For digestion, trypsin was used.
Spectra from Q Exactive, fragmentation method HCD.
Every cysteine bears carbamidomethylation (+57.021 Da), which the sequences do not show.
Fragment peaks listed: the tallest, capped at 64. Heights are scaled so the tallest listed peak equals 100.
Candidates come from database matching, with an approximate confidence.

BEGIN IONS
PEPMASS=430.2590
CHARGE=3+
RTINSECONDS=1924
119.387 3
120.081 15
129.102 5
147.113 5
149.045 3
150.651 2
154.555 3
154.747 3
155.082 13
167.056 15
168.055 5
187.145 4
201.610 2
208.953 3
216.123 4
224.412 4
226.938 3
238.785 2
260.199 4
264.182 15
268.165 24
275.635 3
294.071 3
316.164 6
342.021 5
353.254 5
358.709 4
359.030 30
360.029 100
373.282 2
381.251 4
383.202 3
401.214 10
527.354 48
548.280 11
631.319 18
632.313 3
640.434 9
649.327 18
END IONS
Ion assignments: 147.11 y1 +K | 260.20 y2 +L | 373.28 y3 +L | 187.15 y3(2+) | 527.35 y5 +PG | 264.18 y5(2+) | 640.43 y6 +L | 401.21 b5 | 548.28 b6 +F | 649.33 b7 +T | 129.10 y1-H2O | 120.08 b3-H2O(2+) | 383.20 b5-H2O | 631.32 b7-H2O | 632.31 b7-NH3 | 316.16 b7-H2O(2+) | 155.08 PG internal | 268.17 LPG internal | 381.25 LPGL internal
Putative peptide: KGAGSFTLPGLLK
Match confidence: very high
Calculated monoisotopic mass: 1287.7551 Da; Precursor mass error: +0.1 ppm; Explained intensity: 52%; Cleavages seen: 7 of 12; Neutral mass: 1287.755 Da; Residues whose order the peaks leave open: K1-S5, P9-G10